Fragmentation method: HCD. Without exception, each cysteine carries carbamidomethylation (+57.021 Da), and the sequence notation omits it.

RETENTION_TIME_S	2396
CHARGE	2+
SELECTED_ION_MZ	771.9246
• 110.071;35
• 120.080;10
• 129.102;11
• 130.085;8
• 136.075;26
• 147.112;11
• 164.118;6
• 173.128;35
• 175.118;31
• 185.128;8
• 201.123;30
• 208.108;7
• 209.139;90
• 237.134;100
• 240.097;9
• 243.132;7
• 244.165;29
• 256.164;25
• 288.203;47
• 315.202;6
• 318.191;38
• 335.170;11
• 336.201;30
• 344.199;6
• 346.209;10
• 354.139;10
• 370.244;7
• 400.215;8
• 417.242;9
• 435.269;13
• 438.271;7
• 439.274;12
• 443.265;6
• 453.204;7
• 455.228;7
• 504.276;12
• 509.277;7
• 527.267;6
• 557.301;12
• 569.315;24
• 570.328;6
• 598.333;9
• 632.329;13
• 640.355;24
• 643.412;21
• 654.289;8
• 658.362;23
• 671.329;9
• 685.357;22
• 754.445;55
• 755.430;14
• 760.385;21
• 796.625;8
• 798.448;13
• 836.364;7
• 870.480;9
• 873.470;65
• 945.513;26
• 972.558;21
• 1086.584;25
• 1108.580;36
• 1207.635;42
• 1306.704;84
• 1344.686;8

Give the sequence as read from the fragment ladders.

From precursor m/z 771.9246 and charge 2+, the neutral mass comes to 1541.835 Da.

y series, reading in from the C-terminus, initial value water plus a proton (19.018):
y1 147.112: +128.094 = K
y2 244.165: +97.053 = P
y3 315.202: +71.037 = A
y4 443.265: +128.063 = Q
y5 557.301: +114.036 = N
y6 685.357: +128.056 = Q
y7 798.448: +113.091 = L/I
y8 945.513: +147.065 = F
y9 1108.580: +163.067 = Y
y10 1207.635: +99.055 = V
y11 1306.704: +99.069 = V
Gap between the last y ion and the whole peptide (MH+): 236.14 = a gap that may be H + V (this step gives no order)

b ladder from the N-terminus, baseline proton = 1.007:
b2 237.134: +236.127 = a gap that may be H + V (this step gives no order)
b3 336.201: +99.067 = V
b4 435.269: +99.068 = V
b5 598.333: +163.064 = Y

These singly charged ions give only part of the sequence: <gap 236.127>VVYFLQNQAPK. Mass does not tell L from I, so L stands for either.

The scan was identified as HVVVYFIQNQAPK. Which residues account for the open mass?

- HV: calculated 236.127, observed 236.127
Calculated mass 1541.835 Da; observed 1541.835 Da.

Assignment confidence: near certain
Peak labels: 147.112 is y1, 244.165 is y2, 315.202 is y3, 443.265 is y4, 557.301 is y5, 685.357 is y6, 798.448 is y7, 945.513 is y8, 1108.580 is y9, 1207.635 is y10, 1306.704 is y11, 237.134 is b2, 336.201 is b3, 435.269 is b4, 598.333 is b5, 129.102 is y1-H2O, 130.085 is y1-NH3, 318.191 is b3-H2O, 209.139 is a2, 509.277 is internal VVYF, 110.071 is imm H, 120.080 is imm F, 136.075 is imm Y